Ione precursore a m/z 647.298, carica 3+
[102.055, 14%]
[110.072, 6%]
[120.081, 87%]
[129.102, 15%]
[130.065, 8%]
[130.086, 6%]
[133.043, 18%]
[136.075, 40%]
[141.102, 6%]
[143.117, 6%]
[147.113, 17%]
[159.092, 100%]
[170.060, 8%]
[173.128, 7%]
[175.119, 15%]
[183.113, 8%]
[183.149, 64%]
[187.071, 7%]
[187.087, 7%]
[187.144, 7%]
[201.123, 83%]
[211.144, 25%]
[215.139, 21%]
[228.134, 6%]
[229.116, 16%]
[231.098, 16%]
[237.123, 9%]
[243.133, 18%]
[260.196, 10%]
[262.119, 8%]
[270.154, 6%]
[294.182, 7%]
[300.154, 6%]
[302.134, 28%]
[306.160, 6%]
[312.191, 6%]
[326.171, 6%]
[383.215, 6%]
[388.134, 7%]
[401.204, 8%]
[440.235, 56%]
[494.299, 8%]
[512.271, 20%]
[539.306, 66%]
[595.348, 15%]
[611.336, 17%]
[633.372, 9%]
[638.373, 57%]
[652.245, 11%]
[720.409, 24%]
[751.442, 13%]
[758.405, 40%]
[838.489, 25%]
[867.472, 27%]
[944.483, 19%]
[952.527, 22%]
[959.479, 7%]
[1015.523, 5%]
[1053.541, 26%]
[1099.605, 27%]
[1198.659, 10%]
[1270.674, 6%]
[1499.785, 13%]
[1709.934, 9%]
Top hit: YTEEELC[Carbamidomethyl]AWYTSFLK
Assignment confidence: 0.99
Next best: n/a
PTMs: carbamidomethylation on C7; Chemical formula: C90H126N18O28S; Intensity explained: 33%; Bonds covered: 8 of 14; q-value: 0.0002; Source protein: Recoverin a (rcvrna, Q4V8S2); Species: Danio rerio; Neutral mass: 1938.872 Da; Order not fixed by the main ion series: Y1-E5, L6-C7, S12-F13
Interpreted peaks:
  147.113 y1 +K
  260.196 y2 +L
  494.299 y4 +SF
  595.348 y5 +T
  758.405 y6 +Y
  944.483 y7 +W
  1015.523 y8 +A
  652.245 b5
  129.102 y1-H2O
  130.086 y1-NH3
  237.123 a2
  388.134 internal-EEE
  102.055 immonium E
  120.081 immonium F
  133.043 immonium C(cam)
  136.075 immonium Y
  159.092 immonium W

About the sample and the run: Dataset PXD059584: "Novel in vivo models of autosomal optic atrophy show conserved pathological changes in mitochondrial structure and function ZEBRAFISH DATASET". The sample derives from Danio rerio. Conditions of this sample: material: larval heads. The sample was digested using trypsin. The instrument used was Q Exactive. Multiply charged fragments may be listed at their singly charged m/z, since the data were charge-deconvoluted.